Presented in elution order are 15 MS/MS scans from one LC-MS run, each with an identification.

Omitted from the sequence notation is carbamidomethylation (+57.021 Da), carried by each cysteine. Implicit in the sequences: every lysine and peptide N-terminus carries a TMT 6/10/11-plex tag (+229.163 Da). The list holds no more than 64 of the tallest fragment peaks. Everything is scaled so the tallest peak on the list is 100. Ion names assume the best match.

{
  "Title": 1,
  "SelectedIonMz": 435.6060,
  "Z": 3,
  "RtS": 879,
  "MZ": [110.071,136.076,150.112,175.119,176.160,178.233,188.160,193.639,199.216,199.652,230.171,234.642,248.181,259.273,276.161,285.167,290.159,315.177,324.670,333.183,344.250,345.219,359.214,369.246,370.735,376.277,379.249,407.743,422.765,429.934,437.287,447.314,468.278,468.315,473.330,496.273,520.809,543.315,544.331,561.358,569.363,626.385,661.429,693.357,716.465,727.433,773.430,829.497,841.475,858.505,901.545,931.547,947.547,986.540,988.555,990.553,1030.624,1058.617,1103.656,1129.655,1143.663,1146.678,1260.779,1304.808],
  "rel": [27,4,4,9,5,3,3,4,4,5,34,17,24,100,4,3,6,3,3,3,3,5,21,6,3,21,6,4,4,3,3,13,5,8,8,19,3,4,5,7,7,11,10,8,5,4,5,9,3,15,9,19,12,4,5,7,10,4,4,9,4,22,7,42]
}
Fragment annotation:
376.277	y1
447.314	y2
561.358	y3
193.639	b1++
858.505	b6
544.331	y3-NH3
468.315	b2-NH3
569.363	b3-NH3
626.385	b4-NH3
727.433	b5-NH3
841.475	b6-NH3
429.934	parent-NH3+++
1304.808	parent
230.171	tag ion
Suggested sequence: RVTGTNAK - 99%
Observed mass: 1303.796 Da | Order not fixed by the main ion series: V2-T5

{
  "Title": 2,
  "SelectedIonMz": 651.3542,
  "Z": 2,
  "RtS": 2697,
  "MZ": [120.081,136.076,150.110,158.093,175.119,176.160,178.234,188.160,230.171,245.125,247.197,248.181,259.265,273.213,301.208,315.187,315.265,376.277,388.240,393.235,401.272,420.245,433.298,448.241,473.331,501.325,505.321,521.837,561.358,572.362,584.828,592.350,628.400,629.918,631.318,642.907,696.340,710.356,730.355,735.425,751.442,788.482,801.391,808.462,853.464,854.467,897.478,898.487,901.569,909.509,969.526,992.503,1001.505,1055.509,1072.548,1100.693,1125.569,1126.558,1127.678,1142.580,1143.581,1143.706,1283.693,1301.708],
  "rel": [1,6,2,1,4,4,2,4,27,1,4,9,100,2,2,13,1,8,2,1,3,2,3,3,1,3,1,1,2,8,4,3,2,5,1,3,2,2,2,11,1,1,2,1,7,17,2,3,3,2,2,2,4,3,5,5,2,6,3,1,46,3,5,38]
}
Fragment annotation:
175.119	y1
730.355	y6
801.391	y7
1001.505	y9
301.208	b1
388.240	b2
501.325	b3
572.362	b4
735.425	b5
898.487	b6
969.526	b7
158.093	y1-NH3
245.125	y2-NH3
273.213	a1
473.331	a3
1301.708	parent
136.076	imm. Y
230.171	tag ion
Suggested sequence: ASLAYYAASR - 90%
Observed mass: 1300.694 Da | Order not fixed by the main ion series: A8-S9

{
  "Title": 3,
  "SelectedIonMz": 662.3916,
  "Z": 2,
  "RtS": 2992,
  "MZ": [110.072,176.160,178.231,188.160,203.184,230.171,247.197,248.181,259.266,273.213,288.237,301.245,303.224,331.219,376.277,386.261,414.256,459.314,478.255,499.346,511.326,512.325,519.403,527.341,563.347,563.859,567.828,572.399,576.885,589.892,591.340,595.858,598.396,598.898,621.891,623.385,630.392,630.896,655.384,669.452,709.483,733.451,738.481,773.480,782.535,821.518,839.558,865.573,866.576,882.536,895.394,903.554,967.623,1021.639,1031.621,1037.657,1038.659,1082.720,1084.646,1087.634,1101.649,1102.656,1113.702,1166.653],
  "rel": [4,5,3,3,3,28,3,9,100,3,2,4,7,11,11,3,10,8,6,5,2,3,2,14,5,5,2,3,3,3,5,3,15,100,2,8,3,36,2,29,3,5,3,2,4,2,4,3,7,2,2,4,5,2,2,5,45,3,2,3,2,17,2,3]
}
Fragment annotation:
376.277	y1
733.451	y4
331.219	b1
478.255	b2
591.340	b3
459.314	y2-CH4SO
572.399	y3-CH4SO
669.452	y4-CH4SO
782.535	y5-CH4SO
414.256	b2-CH4SO
527.341	b3-CH4SO
303.224	a1
563.347	a3
630.392	parent-CH4SO++
230.171	tag ion
Suggested sequence: TM[Oxidation]LPLM[Oxidation]K - 90%
Observed mass: 1322.769 Da | Order not fixed by the main ion series: P4-M6

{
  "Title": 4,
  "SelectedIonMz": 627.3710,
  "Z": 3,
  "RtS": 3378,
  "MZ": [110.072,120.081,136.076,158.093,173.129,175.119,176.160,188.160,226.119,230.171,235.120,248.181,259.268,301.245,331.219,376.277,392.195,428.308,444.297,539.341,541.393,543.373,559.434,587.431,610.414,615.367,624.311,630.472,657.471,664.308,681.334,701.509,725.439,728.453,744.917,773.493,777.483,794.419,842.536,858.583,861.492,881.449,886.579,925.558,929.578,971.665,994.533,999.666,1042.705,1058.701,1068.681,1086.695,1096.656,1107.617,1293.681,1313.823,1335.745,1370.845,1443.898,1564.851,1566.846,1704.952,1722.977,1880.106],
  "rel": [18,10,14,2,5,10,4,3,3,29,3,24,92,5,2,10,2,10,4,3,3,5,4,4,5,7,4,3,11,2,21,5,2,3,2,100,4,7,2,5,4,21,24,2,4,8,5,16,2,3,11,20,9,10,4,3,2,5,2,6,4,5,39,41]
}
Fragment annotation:
175.119	y1
624.311	y6
681.334	y7
794.419	y8
881.449	y9
994.533	y10
1107.617	y11
1293.681	y13
587.431	b1
773.493	b3
886.579	b4
999.666	b5
1086.695	b6
1313.823	b9
1370.845	b10
158.093	y1-NH3
392.195	y3-NH3
664.308	y7-NH3
1068.681	b6-H2O
559.434	a1
630.472	a2
858.583	a4
971.665	a5
1058.701	a6
1880.106	parent
136.076	imm. Y
230.171	tag ion
Suggested sequence: KADLISIGGGTYAR - 99%
Observed mass: 1879.091 Da | Order not fixed by the main ion series: A2-D3, T11-A13

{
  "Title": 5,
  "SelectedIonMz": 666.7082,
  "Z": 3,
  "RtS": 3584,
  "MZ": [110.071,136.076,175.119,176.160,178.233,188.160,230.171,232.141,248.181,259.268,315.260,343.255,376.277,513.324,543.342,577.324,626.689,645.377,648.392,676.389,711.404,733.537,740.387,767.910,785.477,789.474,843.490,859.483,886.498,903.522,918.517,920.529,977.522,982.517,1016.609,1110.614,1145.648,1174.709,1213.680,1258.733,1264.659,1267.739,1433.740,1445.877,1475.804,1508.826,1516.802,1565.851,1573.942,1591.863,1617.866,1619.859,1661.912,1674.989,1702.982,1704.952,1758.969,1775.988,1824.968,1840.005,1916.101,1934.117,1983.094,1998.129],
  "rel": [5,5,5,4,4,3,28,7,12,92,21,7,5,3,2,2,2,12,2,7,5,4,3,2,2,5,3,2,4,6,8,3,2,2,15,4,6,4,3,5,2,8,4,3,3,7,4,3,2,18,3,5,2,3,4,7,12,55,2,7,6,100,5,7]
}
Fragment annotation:
175.119	y1
232.141	y2
903.522	y6
1016.609	y7
1145.648	y8
1258.733	y9
711.404	y10++
1508.826	y11
343.255	b1
577.324	b3
740.387	b4
982.517	b6
886.498	y6-NH3
1591.863	y12-CH4SO
513.324	b3-CH4SO
676.389	b4-CH4SO
789.474	b5-CH4SO
918.517	b6-CH4SO
1445.877	b9-CH4SO
1573.942	b10-CH4SO
1702.982	b11-CH4SO
315.260	a1
645.377	parent-CH4SO+++
136.076	imm. Y
230.171	tag ion
Suggested sequence: IM[Oxidation]SYIEIGKQEGR - 99%
Observed mass: 1997.103 Da | Order not fixed by the main ion series: G8-E11

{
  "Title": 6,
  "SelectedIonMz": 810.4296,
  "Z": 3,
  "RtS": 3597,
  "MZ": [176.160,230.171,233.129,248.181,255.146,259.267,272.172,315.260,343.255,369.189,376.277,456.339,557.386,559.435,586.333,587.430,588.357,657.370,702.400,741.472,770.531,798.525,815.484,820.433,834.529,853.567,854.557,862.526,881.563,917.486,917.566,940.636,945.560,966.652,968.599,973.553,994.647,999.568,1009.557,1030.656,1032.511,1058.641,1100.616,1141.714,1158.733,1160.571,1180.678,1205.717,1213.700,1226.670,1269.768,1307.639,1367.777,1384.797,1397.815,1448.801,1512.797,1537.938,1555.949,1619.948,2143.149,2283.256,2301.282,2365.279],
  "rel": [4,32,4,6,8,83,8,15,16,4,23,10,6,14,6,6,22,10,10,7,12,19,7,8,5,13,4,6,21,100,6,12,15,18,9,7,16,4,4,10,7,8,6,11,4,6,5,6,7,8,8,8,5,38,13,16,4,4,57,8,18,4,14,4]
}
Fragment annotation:
272.172	y2
586.333	y5
657.370	y6
820.433	y7
917.486	y8
1032.511	y9
1160.571	y10
1307.639	y11
587.430	b1
862.526	b3
1009.557	b4
1512.797	b8
255.146	y2-NH3
369.189	y3-NH3
798.525	b3-CH4SO
945.560	b4-CH4SO
1058.641	b5-CH4SO
1205.717	b6-CH4SO
1448.801	b8-CH4SO
559.435	a1
834.529	a3
230.171	tag ion
Suggested sequence: KM[Oxidation]QM[Oxidation]IFQDPYASLNPR - 99%
Observed mass: 2428.267 Da | Order not fixed by the main ion series: M2-Q3, S12-N14, P15-R16
Likely interfering peptide: ILTM[Oxidation]TINPDK, charge 2, m/z 810.48; its peaks: y1 376.277, b2 456.339, b3 557.386, y3 588.357, y4 702.400, y5 815.484

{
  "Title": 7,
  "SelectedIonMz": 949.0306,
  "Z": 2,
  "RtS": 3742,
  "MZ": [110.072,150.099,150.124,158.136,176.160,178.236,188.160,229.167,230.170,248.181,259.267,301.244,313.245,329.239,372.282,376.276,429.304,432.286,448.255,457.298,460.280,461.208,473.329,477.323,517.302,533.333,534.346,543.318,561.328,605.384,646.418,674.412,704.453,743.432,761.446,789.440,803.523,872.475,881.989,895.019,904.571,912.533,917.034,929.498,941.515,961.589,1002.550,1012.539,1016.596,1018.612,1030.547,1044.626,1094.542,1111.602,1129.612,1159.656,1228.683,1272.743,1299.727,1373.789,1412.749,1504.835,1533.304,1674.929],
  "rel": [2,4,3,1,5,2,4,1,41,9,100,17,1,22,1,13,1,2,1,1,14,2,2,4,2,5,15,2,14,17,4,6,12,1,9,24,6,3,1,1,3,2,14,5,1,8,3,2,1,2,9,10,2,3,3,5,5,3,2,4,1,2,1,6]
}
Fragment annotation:
376.276	y1
477.323	y2
534.346	y3
605.384	y4
704.453	y5
803.523	y6
904.571	y7
961.589	y8
329.239	b1
460.280	b2
561.328	b3
674.412	b4
789.440	b5
1094.542	b8
1044.626	y9-CH4SO
1159.656	y10-CH4SO
1272.743	y11-CH4SO
1373.789	y12-CH4SO
1504.835	y13-CH4SO
543.318	b3-H2O
872.475	b6-CH4SO
929.498	b7-CH4SO
1030.547	b8-CH4SO
1129.612	b9-CH4SO
1228.683	b10-CH4SO
1299.727	b11-CH4SO
301.244	a1
432.286	a2
533.333	a3
646.418	a4
761.446	a5
917.034	parent-CH4SO++
461.208	internal-MTLD
230.170	tag ion
Suggested sequence: VMTLDM[Oxidation]GTVVAGTK - 99%
Observed mass: 1896.047 Da | Order not fixed by the main ion series: none

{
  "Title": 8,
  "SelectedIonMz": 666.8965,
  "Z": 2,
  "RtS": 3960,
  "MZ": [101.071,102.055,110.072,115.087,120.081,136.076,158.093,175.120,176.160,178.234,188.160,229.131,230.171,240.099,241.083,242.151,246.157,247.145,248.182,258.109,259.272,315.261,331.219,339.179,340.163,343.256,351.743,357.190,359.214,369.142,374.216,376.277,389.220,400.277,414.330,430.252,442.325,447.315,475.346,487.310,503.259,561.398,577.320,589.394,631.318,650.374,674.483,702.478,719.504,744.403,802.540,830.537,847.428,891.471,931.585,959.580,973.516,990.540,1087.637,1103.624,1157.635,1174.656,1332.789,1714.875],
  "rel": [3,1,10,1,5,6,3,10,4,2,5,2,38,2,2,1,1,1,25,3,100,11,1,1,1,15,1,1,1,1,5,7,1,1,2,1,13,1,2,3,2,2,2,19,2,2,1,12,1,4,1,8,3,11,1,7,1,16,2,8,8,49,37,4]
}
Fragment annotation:
175.120	y1
246.157	y2
374.216	y3
503.259	y4
631.318	y5
744.403	y6
891.471	y7
990.540	y8
343.256	b1
442.325	b2
589.394	b3
702.478	b4
830.537	b5
959.580	b6
1087.637	b7
158.093	y1-NH3
229.131	y2-NH3
357.190	y3-NH3
973.516	y8-NH3
315.261	a1
414.330	a2
561.398	a3
674.483	a4
802.540	a5
931.585	a6
1332.789	parent
389.220	internal-FLQ
101.071	imm. Q
102.055	imm. E
120.081	imm. F
230.171	tag ion
Suggested sequence: LVFLQEQAR - 99%
Observed mass: 1331.778 Da | Order not fixed by the main ion series: none

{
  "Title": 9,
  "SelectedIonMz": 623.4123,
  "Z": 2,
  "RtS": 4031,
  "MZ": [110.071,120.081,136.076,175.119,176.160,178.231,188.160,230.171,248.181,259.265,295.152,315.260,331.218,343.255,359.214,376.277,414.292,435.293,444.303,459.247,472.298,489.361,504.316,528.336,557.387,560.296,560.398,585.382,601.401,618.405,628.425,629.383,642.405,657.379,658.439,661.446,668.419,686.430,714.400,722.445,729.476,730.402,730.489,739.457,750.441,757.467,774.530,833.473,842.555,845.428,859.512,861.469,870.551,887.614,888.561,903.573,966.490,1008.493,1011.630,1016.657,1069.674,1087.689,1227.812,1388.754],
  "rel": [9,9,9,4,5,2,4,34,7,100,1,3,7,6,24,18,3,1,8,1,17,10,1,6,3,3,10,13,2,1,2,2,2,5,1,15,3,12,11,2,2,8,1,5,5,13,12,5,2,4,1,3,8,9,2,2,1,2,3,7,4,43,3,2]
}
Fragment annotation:
376.277	y1
489.361	y2
560.398	y3
661.446	y4
774.530	y5
887.614	y6
359.214	b1
472.298	b2
585.382	b3
686.430	b4
757.467	b5
870.551	b6
668.419	b4-H2O
739.457	b5-H2O
331.218	a1
557.387	a3
658.439	a4
729.476	a5
842.555	a6
230.171	tag ion
Suggested sequence: EILTALK - 99%
Observed mass: 1244.810 Da | Order not fixed by the main ion series: none

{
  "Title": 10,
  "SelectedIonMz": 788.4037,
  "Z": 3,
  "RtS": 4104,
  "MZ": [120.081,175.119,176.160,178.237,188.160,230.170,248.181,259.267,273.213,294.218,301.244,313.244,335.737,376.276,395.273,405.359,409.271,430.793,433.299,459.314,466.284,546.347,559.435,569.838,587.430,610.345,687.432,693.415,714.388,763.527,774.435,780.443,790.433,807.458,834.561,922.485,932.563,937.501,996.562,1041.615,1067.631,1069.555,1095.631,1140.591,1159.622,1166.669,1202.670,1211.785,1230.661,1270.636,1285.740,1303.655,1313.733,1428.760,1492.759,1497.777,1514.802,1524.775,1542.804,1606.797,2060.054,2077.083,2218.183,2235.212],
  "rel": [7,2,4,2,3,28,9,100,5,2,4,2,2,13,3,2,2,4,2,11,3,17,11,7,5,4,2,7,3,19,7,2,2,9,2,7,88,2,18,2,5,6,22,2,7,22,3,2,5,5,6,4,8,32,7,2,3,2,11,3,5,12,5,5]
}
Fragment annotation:
376.276	y1
610.345	y3
587.430	b1
294.218	b1++
996.562	b4
1159.622	b5
1230.661	b6
1492.759	b8
1606.797	b9
459.314	y2-CH4SO
546.347	y3-CH4SO
693.415	y4-CH4SO
807.458	y5-CH4SO
922.485	y6-CH4SO
1069.555	y7-CH4SO
1140.591	y8-CH4SO
1303.655	y9-CH4SO
932.563	b4-CH4SO
1095.631	b5-CH4SO
1166.669	b6-CH4SO
1313.733	b7-CH4SO
1428.760	b8-CH4SO
1542.804	b9-CH4SO
559.435	a1
1202.670	a6
120.081	imm. F
230.170	tag ion
Suggested sequence: KM[Oxidation]FDYAFDNFSM[Oxidation]K - 90%
Observed mass: 2362.189 Da | Order not fixed by the main ion series: M2-D4, F7-D8, S11-M12

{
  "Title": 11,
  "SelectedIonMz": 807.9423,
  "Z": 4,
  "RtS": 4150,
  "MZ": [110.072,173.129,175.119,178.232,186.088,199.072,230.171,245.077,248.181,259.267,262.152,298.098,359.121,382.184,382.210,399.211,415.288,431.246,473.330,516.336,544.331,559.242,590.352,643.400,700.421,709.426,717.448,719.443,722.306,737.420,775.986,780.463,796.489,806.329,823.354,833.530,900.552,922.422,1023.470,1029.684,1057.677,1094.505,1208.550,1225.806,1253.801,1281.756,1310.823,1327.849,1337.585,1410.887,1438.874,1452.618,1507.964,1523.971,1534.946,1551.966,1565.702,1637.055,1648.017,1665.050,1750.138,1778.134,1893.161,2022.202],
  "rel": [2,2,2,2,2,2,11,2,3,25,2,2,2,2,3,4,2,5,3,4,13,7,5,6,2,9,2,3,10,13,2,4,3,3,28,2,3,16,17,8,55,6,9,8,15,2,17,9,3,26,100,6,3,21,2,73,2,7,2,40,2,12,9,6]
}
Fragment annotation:
175.119	y1
262.152	y2
399.211	y3
559.242	y4
722.306	y5
823.354	y6
922.422	y7
1023.470	y8
1094.505	y9
1208.550	y10
1337.585	y11
431.246	b2
544.331	b3
643.400	b4
700.421	b5
1057.677	b6
1253.801	b8
1310.823	b9
1438.874	b10
1551.966	b11
1665.050	b12
1778.134	b13
382.184	y3-NH3
806.329	y6-NH3
1534.946	b11-NH3
1648.017	b12-NH3
516.336	a3
1029.684	a6
1225.806	a8
1410.887	a10
1523.971	a11
1637.055	a12
1750.138	a13
186.088	internal-GQ
298.098	internal-CH
382.210	internal-PVGQ
415.288	internal-GK
110.072	imm. H
230.171	tag ion
Suggested sequence: SNIVGKPVGQLLLNENATVTYCHSR - 99%
Observed mass: 3227.740 Da | Order not fixed by the main ion series: S1-N2, P7-V8

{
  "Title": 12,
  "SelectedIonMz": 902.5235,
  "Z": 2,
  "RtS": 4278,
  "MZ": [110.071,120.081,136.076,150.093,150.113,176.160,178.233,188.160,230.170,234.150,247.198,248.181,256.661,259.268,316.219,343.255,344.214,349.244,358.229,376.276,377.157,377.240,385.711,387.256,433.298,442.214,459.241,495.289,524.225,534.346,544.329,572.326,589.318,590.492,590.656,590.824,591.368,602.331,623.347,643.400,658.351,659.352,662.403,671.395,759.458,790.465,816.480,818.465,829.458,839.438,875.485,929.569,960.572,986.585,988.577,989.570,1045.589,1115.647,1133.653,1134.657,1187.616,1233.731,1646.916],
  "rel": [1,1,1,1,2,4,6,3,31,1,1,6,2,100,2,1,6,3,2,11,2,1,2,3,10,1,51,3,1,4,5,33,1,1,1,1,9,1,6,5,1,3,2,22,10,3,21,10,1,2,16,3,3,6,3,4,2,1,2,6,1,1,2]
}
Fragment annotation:
376.276	y1
433.298	y2
534.346	y3
591.368	y4
662.403	y5
759.458	y6
816.480	y7
929.569	y8
986.585	y9
1133.653	y10
344.214	b1
459.241	b2
572.326	b3
671.395	b4
818.465	b5
875.485	b6
988.577	b7
1045.589	b8
1115.647	y10-H2O
442.214	b2-NH3
316.219	a1
544.329	a3
643.400	a4
790.465	a5
960.572	a7
120.081	imm. F
230.170	tag ion
Suggested sequence: NDLVFGIGPAGTGK - 99%
Observed mass: 1803.032 Da | Order not fixed by the main ion series: none

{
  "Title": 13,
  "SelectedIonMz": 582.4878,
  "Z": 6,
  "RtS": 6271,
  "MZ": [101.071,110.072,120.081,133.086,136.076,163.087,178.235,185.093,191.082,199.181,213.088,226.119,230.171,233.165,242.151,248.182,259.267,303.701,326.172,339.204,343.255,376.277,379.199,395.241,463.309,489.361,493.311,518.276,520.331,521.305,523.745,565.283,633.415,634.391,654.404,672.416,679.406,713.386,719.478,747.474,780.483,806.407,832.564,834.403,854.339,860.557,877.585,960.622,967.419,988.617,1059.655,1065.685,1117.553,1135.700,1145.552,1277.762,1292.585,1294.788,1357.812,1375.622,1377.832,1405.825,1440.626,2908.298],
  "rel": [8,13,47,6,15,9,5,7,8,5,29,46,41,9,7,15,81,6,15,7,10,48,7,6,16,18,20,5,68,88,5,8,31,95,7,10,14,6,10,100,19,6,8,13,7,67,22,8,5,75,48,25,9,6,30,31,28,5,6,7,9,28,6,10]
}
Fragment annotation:
376.277	y1
463.309	y2
520.331	y3
633.415	y4
780.483	y5
521.305	b3
634.391	b4
747.474	b5
860.557	b6
988.617	b7
1059.655	b8
493.311	a3
719.478	a5
832.564	a6
960.622	a7
185.093	internal-PD-CO
213.088	internal-PD
242.151	internal-LQ
326.172	internal-LPD
101.071	imm. Q
110.072	imm. H
120.081	imm. F
230.171	tag ion
Suggested sequence: GPHILLQALPDIIEEHPDVM[Oxidation]M[Oxidation]VFIGSK - 90%
Observed mass: 3488.883 Da | Order not fixed by the main ion series: G1-H3, L9-V22

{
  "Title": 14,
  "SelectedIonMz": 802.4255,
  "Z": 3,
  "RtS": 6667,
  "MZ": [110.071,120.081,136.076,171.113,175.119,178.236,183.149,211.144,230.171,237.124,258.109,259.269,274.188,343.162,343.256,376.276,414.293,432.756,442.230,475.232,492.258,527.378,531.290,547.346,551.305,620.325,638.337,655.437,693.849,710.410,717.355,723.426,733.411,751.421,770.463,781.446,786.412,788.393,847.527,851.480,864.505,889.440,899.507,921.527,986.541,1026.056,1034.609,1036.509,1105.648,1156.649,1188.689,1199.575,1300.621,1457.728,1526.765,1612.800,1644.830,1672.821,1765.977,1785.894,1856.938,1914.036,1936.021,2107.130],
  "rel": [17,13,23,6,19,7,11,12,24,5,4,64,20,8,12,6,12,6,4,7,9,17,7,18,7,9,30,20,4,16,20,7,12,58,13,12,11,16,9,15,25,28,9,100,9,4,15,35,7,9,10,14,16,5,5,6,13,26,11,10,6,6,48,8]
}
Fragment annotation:
175.119	y1
274.188	y2
531.290	y4
717.355	y6
788.393	y7
889.440	y8
1036.509	y9
1199.575	y10
1300.621	y11
551.305	b3
638.337	b4
751.421	b5
864.505	b6
921.527	b7
1034.609	b8
1105.648	b9
620.325	b4-H2O
733.411	b5-H2O
1188.689	b10-H2O
723.426	a5
171.113	internal-LG
258.109	internal-EQ
120.081	imm. F
136.076	imm. Y
230.171	tag ion
Suggested sequence: ASYSLLGLATYFTAGEQEVR - 99%
Observed mass: 2404.255 Da | Order not fixed by the main ion series: A1-Y3, G15-E16, Q17-E18

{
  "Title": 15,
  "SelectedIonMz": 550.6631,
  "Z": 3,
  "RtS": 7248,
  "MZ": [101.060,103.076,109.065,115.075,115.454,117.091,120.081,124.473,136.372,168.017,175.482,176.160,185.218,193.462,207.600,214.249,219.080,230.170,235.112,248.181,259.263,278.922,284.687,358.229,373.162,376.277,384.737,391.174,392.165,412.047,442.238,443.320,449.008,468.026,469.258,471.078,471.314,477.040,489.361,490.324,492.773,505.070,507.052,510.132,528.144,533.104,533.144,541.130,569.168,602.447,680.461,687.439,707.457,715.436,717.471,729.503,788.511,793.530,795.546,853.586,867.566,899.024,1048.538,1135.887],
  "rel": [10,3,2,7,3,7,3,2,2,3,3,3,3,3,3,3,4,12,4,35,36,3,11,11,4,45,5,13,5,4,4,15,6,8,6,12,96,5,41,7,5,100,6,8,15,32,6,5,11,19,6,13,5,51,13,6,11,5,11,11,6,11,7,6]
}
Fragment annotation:
376.277	y1
489.361	y2
602.447	y3
717.471	y4
788.511	y5
358.229	b2
471.314	b3
715.436	b5
1048.538	b8
443.320	a3
687.439	a5
392.165	internal-PFM[Oxidation]
120.081	imm. F
230.170	tag ion
Suggested sequence: GALPFM[Oxidation]ADLIK - 99%
Observed mass: 1648.967 Da | Order not fixed by the main ion series: G1-A2, P4-F5

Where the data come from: The specimen is from Bacillus subtilis PY79. Digest: trypsin. Acquired on Orbitrap Fusion.